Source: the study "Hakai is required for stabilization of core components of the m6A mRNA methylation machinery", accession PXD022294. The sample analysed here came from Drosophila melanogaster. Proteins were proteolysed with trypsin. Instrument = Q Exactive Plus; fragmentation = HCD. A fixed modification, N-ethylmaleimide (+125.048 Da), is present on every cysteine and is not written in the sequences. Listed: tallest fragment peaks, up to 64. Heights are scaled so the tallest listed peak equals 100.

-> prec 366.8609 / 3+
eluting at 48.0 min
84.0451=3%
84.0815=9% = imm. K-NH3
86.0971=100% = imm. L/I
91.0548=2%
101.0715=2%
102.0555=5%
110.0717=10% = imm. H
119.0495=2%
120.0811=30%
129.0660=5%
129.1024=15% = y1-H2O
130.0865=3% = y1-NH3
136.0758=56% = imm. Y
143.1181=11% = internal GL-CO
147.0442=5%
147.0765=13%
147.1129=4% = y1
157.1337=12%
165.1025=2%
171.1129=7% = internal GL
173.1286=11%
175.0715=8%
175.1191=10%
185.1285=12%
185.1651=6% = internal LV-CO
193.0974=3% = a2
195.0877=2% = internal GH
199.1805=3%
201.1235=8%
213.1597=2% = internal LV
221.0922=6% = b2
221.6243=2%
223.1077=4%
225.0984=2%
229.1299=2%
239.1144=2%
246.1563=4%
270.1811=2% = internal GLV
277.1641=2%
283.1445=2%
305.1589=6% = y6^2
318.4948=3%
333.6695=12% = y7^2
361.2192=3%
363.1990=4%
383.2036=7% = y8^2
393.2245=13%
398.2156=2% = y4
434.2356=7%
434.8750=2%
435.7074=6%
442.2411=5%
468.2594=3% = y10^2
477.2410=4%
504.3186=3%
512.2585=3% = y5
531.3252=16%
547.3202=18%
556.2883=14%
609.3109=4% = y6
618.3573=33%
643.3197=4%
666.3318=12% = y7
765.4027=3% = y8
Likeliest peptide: YGLVGPNGHGK
Confidence: confident, 99%
Runners-up: none
Modifications: none
Calculated mass: 1097.5618 Da
Share of listed intensity explained: 50%
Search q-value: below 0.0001
From protein: ATP-binding cassette sub-family F member 1 (Dmel\CG1703, Q9VYW4)
Protein positions: 380-390
Neutral mass: 1097.561 Da